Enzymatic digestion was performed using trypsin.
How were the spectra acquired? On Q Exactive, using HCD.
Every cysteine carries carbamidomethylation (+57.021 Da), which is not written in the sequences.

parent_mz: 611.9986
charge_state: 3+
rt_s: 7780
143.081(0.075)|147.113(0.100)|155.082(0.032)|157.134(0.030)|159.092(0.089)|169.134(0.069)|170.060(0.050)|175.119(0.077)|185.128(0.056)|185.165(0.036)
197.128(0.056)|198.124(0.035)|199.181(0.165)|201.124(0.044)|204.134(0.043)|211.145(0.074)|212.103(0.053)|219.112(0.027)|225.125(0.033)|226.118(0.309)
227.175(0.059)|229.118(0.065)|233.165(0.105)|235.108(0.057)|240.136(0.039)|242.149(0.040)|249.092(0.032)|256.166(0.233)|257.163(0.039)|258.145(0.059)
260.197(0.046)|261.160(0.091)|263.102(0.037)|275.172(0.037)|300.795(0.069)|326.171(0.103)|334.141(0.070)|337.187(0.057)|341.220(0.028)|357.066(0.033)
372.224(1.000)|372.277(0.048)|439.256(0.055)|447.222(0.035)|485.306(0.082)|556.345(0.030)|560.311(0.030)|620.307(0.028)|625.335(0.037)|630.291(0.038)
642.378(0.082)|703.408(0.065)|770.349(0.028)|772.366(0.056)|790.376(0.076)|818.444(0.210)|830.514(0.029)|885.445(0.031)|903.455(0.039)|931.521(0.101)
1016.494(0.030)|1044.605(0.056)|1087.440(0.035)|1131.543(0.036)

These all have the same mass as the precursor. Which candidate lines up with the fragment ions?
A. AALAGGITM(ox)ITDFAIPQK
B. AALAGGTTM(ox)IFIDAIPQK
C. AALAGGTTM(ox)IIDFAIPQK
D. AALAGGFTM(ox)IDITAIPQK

Choice C (AALAGGTTM(ox)IIDFAIPQK). Matched b and y ions: 9 for A, 11 for B, 13 for C and 7 for D.

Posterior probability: 99%
Peak annotations:
b2 143.08
y1 147.11
internal-AL-CO 157.13
internal-AL 185.13
internal-PQ-CO 198.12
internal-II-CO 199.18
internal-ID-CO 201.12
internal-IP 211.15
internal-FA 219.11
internal-PQ 226.12
internal-II 227.18
internal-ID 229.12
internal-DF-CO 235.11
internal-LAG 242.15
internal-TM(ox) 249.09
b3 256.17
y2-NH3 258.15
internal-DF 263.10
y2 275.17
internal-DFA 334.14
y3 372.22
internal-IDFA 447.22
y4 485.31
y5 556.35
b8-H2O 625.34
y6 703.41
b9-H2O 772.37
b9 790.38
y7 818.44
b10-H2O 885.45
b10 903.46
y8 931.52
y9 1044.61